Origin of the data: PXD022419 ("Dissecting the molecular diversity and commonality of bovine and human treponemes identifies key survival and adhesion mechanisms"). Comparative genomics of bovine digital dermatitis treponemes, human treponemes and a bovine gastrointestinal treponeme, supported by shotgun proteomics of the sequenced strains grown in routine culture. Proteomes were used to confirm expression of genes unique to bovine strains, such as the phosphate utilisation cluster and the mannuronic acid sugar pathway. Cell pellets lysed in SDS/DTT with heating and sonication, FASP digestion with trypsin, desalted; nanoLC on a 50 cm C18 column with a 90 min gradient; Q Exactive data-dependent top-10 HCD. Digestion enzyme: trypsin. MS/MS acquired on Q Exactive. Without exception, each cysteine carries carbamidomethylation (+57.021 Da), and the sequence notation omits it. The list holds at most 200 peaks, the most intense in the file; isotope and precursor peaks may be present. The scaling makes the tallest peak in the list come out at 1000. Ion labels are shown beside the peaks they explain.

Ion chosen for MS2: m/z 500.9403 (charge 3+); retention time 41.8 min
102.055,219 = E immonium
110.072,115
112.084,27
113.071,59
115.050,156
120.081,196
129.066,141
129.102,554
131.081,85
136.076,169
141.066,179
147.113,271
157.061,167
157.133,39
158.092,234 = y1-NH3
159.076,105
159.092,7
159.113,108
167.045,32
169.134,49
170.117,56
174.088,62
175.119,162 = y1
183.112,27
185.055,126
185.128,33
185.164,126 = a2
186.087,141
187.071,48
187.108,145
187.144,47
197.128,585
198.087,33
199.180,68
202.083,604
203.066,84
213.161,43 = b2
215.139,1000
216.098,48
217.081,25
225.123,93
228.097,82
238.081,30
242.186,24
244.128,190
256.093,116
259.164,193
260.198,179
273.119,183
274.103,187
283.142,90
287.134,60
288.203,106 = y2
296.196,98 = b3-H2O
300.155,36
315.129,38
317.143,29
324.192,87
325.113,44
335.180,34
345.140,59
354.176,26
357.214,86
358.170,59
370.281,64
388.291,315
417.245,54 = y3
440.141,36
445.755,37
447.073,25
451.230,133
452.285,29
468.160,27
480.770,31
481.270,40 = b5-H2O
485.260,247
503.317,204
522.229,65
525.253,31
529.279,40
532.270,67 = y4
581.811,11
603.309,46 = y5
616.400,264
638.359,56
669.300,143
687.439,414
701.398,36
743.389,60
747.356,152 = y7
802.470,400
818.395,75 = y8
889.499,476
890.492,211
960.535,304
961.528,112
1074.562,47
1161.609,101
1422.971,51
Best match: VLTNAAIAGSADELR
Posterior probability: 90%
Also possible: none
Mods: none; Elemental formula: C63H109N19O23; Explained intensity: 11%; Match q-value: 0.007; Source protein: DNA-directed RNA polymerase subunit beta' (rpoC, S5ZS96); Residues: 1340-1354; Measured neutral mass: 1499.799 Da; Order not shown by the fragments: V1-L2, T3-I7, G9-S10
Likely also present: ELVSNASDALDKLK/3 at m/z 501.61, with y1 147.113, y2 260.198, y3 388.291, y4 503.317, y5 616.400, y6 687.439, y7 802.470, y8 889.499, y9 960.535, y11 1161.609